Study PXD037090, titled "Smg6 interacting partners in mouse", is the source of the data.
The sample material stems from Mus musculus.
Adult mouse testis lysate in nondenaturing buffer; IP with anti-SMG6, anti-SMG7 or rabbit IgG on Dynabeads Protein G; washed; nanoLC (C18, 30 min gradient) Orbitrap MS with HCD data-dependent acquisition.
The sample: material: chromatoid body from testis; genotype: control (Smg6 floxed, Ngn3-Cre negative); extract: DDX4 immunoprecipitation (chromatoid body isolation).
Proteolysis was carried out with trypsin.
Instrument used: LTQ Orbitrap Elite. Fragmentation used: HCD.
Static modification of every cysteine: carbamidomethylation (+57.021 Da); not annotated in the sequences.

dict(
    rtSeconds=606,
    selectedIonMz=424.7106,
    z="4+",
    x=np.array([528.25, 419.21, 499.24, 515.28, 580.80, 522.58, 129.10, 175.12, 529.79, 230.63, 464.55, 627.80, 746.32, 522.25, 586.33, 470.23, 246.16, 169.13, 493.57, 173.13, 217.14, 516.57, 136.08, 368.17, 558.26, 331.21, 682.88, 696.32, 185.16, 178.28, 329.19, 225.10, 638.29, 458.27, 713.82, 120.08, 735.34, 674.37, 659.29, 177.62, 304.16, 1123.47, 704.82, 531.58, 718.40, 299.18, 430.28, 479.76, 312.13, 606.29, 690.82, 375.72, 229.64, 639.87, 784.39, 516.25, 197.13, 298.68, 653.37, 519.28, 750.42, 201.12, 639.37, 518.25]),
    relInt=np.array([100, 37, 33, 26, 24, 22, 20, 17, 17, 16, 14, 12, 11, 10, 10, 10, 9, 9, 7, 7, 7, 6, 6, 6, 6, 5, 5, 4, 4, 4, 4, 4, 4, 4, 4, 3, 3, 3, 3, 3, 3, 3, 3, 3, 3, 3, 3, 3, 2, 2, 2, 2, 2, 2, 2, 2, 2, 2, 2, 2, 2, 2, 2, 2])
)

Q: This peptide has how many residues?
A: A total of 13 residues.

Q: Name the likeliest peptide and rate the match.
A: LSSHYRDYVDRER, 99%

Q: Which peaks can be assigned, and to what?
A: 528.25: y12+++ | 419.21: y6++ | 499.24: y11+++ | 175.12: y1+ | 230.63: y3++ | 627.80: y9-NH3++ | 470.23: y10+++ | 173.13: a2+ | 136.08: Y immonium | 558.26: y4-NH3+ | 696.32: y10-NH3++ | 225.10: internal SH | 304.16: y2+ | 312.13: internal SSH | 201.12: b2+

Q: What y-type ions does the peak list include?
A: y1, y2, y3, y6, y10, y11 and y12.

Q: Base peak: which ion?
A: m/z 528.25, ion y12+++, the last 12 residues (SSHYRDYVDRER), charge 3+.

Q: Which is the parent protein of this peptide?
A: Inactive peptidyl-prolyl cis-trans isomerase FKBP6 (Fkbp6, Q91XW8), residues 296 to 308.

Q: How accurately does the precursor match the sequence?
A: The theoretical value, m/z 424.7104, yields a relative error of +0.5 ppm.